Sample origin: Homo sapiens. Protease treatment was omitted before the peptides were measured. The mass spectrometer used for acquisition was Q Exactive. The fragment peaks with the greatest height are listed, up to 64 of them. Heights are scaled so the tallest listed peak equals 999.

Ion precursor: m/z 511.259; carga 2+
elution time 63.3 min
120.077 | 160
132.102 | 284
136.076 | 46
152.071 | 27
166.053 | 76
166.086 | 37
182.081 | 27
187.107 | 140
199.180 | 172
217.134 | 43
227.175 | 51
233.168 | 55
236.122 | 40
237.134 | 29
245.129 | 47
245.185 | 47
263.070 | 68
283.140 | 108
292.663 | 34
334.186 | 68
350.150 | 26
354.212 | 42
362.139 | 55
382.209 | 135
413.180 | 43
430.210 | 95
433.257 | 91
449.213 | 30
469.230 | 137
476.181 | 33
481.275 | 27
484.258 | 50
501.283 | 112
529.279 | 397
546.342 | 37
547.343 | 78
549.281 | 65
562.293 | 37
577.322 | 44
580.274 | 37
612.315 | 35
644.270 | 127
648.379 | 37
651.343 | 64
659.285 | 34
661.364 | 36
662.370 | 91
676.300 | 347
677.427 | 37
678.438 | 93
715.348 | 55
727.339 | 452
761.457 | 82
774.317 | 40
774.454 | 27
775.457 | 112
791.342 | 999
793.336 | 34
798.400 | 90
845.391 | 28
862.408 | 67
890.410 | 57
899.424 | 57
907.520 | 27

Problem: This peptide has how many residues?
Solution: It has 9 residues.

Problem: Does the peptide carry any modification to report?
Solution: Yes. To be listed: oxidation on M6.

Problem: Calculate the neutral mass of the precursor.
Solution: It comes to 1020.503 Da, via (m/z − 1.00728) × 2.

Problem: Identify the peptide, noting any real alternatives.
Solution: FPANVM[Oxidation]DVI [high]

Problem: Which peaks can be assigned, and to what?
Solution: 132.102 (y1) | 217.134 (a2) | 245.129 (b2) | 283.140 (int(PAN)) | 362.139 (int(VM[Oxidation]D)) | 382.209 (int(PANV)) | 413.180 (b4-NH3) | 430.210 (b4) | 476.181 (int(NVM[Oxidation]D)) | 501.283 (a5) | 529.279 (b5) | 612.315 (b6-CH4SO) | 644.270 (int(PANVM[Oxidation]D)) | 659.285 (b6-NH3) | 727.339 (b7-CH4SO) | 774.317 (b7-NH3) | 791.342 (b7) | 890.410 (b8)

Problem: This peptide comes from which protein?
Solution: Probable ATP-dependent RNA helicase DDX5 (DDX5, P17844), residues 101 to 109.

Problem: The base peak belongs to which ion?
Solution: You are looking at b7 at m/z 791.342, which corresponds to the first 7 residues (FPANVMD), charge 1+.

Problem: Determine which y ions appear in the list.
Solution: y1.

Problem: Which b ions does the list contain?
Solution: b2, b4, b5, b7 and b8.